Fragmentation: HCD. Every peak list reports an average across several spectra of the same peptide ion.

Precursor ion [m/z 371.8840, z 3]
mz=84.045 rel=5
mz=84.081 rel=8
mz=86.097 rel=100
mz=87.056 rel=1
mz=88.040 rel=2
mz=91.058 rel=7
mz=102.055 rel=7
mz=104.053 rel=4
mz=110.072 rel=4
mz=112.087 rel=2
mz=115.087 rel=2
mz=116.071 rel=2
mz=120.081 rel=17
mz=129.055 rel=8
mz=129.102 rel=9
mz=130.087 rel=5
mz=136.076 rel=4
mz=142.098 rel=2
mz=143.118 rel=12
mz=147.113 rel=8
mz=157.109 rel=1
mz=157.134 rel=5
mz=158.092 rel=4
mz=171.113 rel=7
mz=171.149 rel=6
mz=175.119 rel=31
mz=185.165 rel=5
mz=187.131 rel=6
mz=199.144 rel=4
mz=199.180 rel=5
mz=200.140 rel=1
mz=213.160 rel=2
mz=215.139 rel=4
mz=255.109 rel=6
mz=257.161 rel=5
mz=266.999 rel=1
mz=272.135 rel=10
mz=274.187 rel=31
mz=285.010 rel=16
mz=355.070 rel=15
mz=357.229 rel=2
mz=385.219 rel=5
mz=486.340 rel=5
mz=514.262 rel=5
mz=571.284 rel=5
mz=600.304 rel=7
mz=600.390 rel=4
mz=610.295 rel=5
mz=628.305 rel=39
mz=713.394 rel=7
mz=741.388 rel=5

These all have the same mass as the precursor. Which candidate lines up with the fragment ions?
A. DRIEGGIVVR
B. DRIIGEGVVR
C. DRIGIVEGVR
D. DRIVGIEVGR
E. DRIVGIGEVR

Answer: A
Series b and y, matched ions: 10 for A, 6 for B, 4 for C, 3 for D and 4 for E.

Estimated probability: 99%
Labelled peaks: 84.045 -> imm E-H2O, 86.097 -> imm L/I, 88.040 -> a(1), 102.055 -> imm E, 112.087 -> imm R-NH3, 143.118 -> internal GI-CO, 157.109 -> y(1)-H2O, 158.092 -> y(1)-NH3, 171.113 -> internal GI, 171.149 -> internal VV-CO, 175.119 -> y(1), 185.165 -> internal IV-CO, 187.131 -> y(3)^2, 199.144 -> internal VV, 213.160 -> internal IV, 255.109 -> b(2)-NH3, 257.161 -> y(2)-NH3, 272.135 -> b(2), 274.187 -> y(2), 385.219 -> b(3), 486.340 -> y(4), 514.262 -> b(4), 571.284 -> b(5), 600.304 -> a(6), 610.295 -> b(6)-H2O, 628.305 -> b(6), 713.394 -> a(7), 741.388 -> b(7)